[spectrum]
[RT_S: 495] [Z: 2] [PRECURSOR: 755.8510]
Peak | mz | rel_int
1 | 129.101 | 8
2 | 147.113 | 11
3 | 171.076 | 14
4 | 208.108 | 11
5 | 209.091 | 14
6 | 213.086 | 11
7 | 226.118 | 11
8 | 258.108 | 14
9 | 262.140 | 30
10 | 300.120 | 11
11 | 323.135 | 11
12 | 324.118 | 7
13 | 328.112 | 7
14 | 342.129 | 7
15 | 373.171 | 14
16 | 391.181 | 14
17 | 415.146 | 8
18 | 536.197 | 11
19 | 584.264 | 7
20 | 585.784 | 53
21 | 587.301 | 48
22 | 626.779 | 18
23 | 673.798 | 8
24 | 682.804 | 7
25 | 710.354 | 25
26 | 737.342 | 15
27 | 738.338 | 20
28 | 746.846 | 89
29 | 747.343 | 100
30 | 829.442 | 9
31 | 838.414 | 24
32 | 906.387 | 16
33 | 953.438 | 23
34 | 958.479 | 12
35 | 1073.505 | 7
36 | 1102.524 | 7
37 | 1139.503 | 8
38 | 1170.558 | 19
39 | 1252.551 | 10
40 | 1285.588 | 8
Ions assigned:
  147.113 y1 +K
  262.140 y2 +D
  391.181 y3 +E
  587.301 y5 +PV
  829.442 y7 +NK
  958.479 y8 +E
  1073.505 y9 +D
  1170.558 y10 +P
  585.784 y10 2+
  1285.588 y11 +D
  226.118 b2 +QP
  682.804 b12 2+
  129.101 y1-H2O
  373.171 y3-H2O
  208.108 b2-H2O
  209.091 b2-NH3
  323.135 b3-H2O
  324.118 b3-NH3
  536.197 b5-NH3
  906.387 b8-H2O
  1102.524 b10-H2O
  673.798 b12-H2O 2+
  746.846 prec-H2O 2+
  747.343 prec-NH3 2+
  213.086 int PD
  328.112 int DPD
  342.129 int PDE
  584.264 int PDENK
Possible sequences:
  QPDPDENKPVEDK (confident)
PTMs: none
Share of listed intensity explained: 75%
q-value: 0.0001

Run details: The sample was sourced from Bos taurus. Recorded for this sample: strain: Holstein; material: rumen epithelium. Proteolysis was carried out with trypsin. Instrument: Q Exactive HF, HCD.